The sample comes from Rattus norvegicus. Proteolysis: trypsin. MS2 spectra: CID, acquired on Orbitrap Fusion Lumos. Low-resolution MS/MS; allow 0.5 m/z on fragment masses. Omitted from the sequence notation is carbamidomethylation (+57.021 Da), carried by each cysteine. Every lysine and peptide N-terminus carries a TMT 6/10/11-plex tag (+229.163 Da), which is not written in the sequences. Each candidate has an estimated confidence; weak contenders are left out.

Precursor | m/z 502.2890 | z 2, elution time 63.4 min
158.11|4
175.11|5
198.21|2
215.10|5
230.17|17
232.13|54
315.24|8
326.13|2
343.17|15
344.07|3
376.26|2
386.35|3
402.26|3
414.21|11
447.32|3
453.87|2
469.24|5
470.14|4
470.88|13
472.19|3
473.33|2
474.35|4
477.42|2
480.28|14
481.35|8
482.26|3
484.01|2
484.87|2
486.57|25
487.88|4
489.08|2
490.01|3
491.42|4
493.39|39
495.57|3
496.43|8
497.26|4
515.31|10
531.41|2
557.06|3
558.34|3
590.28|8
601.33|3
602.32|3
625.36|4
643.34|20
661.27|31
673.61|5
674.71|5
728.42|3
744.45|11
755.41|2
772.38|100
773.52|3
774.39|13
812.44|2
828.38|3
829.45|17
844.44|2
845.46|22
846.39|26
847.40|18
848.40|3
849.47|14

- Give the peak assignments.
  {"y1-NH3": 158.11, "y1": 175.11, "y2-NH3": 215.10, "y2": 232.13, "a1": 315.24, "b1": 343.17, "b2": 414.21, "y4-NH3": 472.19, "prec-H2O 2+": 493.39, "b3": 515.31, "y5": 590.28, "b4-H2O": 625.36, "b4": 643.34, "y6": 661.27, "b5-NH3": 755.41, "b5": 772.38, "b5 13C": 773.52, "b6-NH3": 812.44, "b6": 829.45}

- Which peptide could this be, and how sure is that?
  IATQEGR (prob. 98%)